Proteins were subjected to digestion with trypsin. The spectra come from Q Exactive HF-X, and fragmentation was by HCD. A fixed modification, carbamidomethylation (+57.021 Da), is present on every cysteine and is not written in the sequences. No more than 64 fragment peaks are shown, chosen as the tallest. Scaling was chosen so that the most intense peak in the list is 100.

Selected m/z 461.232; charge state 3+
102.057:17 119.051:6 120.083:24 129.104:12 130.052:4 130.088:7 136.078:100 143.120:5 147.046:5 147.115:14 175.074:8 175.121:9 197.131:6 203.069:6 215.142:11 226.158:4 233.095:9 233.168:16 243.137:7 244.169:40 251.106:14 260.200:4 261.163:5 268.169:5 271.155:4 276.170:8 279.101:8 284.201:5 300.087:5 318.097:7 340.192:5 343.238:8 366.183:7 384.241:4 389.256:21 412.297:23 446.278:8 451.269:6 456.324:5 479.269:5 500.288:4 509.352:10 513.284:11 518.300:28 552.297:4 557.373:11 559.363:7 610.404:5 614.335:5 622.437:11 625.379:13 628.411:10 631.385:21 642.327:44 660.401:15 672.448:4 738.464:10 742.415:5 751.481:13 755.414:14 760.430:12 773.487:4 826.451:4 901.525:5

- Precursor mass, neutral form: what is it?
  Computed: 1380.674 Da. Method: (m/z − 1.00728) × 3.

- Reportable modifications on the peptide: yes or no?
  No modification to report.

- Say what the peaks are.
  147.115 -> y1, 260.200 -> y2, 625.379 -> y5, 738.464 -> y6, 901.525 -> y7, 451.269 -> y7 2+, 552.297 -> y9 2+, 279.101 -> b2, 129.104 -> y1-H2O, 130.088 -> y1-NH3, 251.106 -> a2, 300.087 -> DSD-H2O internal, 318.097 -> DSD internal, 366.183 -> IDH internal, 479.269 -> IDHL internal, 136.078 -> imm. Y

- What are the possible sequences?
    YDSDYIDHLLK	99%
Another precursor seems to contribute: NRIEELATLVPK/3 at m/z 461.61, with 244.169 -> y2, 271.155 -> b2, 343.238 -> y3, 384.241 -> b3, 456.324 -> y4, 513.284 -> b4, 557.373 -> y5, 628.411 -> y6, 642.327 -> b5, 755.414 -> b6, 826.451 -> b7